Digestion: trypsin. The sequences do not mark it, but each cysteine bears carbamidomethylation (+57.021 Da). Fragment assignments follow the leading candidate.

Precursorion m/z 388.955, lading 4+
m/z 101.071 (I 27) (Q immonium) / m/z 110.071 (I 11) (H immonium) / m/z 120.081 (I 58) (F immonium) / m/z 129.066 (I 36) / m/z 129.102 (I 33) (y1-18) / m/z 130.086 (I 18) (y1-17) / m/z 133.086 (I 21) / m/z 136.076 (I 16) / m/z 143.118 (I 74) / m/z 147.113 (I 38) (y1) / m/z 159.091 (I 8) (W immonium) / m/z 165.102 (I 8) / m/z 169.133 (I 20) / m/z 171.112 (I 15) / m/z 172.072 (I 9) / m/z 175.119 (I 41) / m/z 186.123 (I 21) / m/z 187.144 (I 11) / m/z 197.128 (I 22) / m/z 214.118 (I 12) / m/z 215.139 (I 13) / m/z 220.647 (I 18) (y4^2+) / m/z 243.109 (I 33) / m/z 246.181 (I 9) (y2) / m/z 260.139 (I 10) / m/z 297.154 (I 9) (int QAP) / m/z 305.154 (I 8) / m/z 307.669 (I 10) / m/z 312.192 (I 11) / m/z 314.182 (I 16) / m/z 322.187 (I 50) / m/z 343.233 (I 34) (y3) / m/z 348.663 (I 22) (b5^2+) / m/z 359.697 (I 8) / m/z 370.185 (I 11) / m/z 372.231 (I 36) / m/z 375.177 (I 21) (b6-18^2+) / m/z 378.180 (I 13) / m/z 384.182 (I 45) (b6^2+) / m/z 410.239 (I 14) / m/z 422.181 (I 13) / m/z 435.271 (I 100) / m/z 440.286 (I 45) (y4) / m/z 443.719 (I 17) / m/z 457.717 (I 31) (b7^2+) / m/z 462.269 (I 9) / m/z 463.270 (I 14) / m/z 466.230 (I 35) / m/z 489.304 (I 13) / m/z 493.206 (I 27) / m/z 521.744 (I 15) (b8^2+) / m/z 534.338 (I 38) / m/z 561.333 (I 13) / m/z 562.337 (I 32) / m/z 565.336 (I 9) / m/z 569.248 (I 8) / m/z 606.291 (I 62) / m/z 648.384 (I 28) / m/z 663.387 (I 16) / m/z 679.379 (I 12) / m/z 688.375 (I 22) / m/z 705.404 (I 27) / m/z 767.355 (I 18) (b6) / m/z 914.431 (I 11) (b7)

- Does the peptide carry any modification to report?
  No, none.

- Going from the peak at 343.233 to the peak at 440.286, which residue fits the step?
  gap=97.053; residue=proline (P); residue mass=97.053

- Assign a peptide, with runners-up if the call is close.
  WREHSAFQAPPVK (0.99)
Probably mixed in: AGNVIFR, charge 2, m/z 388.72; its peaks: b2 129.066, y1 175.119, b3 243.109, y2 322.187, y3 435.271, y4 534.338, y5 648.384, y6 705.404